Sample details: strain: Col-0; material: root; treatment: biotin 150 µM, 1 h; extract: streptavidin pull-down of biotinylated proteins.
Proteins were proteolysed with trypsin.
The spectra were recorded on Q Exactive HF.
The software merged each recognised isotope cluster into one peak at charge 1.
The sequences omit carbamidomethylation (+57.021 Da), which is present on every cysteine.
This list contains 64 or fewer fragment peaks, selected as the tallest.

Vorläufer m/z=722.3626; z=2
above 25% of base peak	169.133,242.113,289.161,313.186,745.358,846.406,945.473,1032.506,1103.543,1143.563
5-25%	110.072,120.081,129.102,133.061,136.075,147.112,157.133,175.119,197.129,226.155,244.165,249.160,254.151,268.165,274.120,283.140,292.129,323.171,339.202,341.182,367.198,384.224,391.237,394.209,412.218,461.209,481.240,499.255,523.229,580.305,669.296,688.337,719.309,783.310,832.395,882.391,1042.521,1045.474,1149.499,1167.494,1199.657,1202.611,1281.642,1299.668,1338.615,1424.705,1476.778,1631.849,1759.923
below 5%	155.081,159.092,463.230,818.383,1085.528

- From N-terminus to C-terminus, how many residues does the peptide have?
  It contains 15 residues.

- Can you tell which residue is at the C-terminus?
  Residue: arginine (R).

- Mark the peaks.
  y1 +R (175.12), y2 +N (289.16), y4 +GD (461.21), y6 +LN (688.34), y7 +G (745.36), y8 +T (846.41), y9 +V (945.47), y10 +S (1032.51), y11 +A (1103.54), y12 +V (1202.61), y13 +P (1299.67), b3 +SGP (242.11), b4 +V (341.18), b5 +A (412.22), b6 +S (499.26), y11-H2O (1085.53), y13-H2O (1281.64), b4-H2O (323.17), b5-H2O (394.21), b6-H2O (481.24), b7-H2O (580.31), a4 (313.19), a5 (384.22), int GP (155.08), int PV-CO (169.13), int PV (197.13), int GPV (254.15), int PVA (268.17)

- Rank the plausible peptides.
  1. SGPVASVTGLNGDNR (prob. 0.99)

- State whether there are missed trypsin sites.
  Zero.

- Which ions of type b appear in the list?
  b3, b4, b5 and b6.

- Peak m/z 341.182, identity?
  m/z 341.182 corresponds to b4, i.e. the first 4 residues (SGPV), charge 1+.